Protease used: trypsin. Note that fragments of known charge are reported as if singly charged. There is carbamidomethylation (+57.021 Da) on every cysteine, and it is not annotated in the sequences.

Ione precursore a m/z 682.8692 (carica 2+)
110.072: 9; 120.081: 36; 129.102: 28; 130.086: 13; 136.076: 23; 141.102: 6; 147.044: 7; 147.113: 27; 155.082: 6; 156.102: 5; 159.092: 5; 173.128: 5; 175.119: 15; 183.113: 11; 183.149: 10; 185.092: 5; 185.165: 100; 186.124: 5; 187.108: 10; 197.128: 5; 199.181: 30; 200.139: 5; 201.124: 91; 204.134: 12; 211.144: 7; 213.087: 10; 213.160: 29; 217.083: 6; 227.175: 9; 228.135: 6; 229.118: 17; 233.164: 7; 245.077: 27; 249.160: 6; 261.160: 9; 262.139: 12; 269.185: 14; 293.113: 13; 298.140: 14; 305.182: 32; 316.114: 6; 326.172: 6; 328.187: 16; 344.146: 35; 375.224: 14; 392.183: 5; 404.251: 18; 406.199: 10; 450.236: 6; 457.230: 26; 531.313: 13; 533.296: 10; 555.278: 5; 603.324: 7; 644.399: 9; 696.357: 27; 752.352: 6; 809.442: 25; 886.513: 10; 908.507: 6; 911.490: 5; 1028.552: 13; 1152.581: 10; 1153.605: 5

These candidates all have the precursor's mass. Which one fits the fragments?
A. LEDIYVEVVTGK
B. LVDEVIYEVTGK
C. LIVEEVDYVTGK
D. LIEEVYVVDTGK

B
The number of matched b and y ions is 4 for A, 12 for B, 5 for C and 4 for D.

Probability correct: 99%
Assignments: 147.113 = y1+ | 204.134 = y2+ | 305.182 = y3+ | 404.251 = y4+ | 533.296 = y5+ | 696.357 = y6+ | 809.442 = y7+ | 908.507 = y8+ | 1152.581 = y10+ | 213.160 = b2+ | 328.187 = b3+ | 457.230 = b4+ | 129.102 = y1-H2O+ | 130.086 = y1-NH3+ | 186.124 = y2-H2O+ | 187.108 = y2-NH3+ | 185.165 = a2+ | 344.146 = internal-VDE | 392.183 = internal-YEV | 406.199 = internal-IYE | 136.076 = Imm-Y